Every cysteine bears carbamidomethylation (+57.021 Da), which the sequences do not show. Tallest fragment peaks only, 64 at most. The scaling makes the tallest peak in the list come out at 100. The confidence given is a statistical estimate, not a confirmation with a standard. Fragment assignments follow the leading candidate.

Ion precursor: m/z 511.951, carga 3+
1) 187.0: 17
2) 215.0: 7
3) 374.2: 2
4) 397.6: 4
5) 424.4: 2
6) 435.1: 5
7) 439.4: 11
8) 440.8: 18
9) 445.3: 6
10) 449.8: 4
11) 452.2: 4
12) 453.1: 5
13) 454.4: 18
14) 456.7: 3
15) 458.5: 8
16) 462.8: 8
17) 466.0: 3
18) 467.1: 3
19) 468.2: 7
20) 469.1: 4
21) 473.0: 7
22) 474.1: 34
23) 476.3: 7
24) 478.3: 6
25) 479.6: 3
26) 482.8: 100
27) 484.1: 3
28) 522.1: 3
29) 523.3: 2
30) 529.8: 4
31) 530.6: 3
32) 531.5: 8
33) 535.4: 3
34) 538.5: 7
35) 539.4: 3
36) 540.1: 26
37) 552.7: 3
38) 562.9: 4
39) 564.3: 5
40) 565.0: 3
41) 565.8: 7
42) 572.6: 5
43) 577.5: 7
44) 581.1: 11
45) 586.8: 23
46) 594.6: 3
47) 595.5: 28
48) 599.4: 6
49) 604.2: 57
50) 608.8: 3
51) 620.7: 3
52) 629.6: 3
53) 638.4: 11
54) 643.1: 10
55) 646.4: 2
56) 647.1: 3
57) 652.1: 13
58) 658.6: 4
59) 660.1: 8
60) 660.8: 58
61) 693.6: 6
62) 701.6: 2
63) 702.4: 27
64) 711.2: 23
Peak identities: 187.0 a2, 440.8 y10+++, 540.1 y8++, 581.1 b9++, 604.2 y9++, 660.8 y10++, 702.4 b11++
Peptide call: DVIKYQRQENKL
Probability correct: 0.99
Calculated mass: 1532.8311 Da
Bonds covered: 5 of 11
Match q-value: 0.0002
Protein match: Aspartate-semialdehyde dehydrogenase (hom2, P78780)
Protein positions: 129-140

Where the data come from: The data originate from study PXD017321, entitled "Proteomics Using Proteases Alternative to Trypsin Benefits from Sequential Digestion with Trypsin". This one is from Schizosaccharomyces pombe OY26. Recorded for this sample: strain: oy26; material: whole cell lysate; extract: in-gel digest with AspN. Digestion: Asp-N. Peptides were fragmented with CID and the spectra were recorded on LTQ Orbitrap Elite. Low-resolution MS/MS; allow 0.5 m/z on fragment masses.